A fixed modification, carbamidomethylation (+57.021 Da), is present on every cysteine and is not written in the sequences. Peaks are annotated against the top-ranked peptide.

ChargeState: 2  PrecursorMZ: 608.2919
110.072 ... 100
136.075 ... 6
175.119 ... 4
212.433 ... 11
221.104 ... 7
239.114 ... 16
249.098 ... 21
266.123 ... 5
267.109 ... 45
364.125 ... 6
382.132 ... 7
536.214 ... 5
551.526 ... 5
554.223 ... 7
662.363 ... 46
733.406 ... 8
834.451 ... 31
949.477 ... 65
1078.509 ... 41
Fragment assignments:
y(1) +R: 175.119
y(6): 662.363
y(7) +A: 733.406
y(8) +T: 834.451
y(9) +D: 949.477
y(10) +E: 1078.509
b(2) +HE: 267.109
b(3) +D: 382.132
b(5) +TA: 554.223
b(2)-H2O: 249.098
b(3)-H2O: 364.125
b(5)-H2O: 536.214
a(2): 239.114
immonium H: 110.072
Call: HEDTAPGFVSR, secure
Chemical formula: C52H78N16O18; Precursor error: +1.0 ppm; Intensity explained: 92%; Bond coverage: 6 of 10; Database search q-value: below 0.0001; Precursor neutral mass: 1214.569 Da; Residues whose order the peaks leave open: P6-S10

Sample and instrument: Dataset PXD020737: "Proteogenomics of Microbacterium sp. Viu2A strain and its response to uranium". Species: Microbacterium sp. Recorded for this sample: strain: Viu2A. Cleavage enzyme: trypsin. The measurements were made on Q Exactive HF.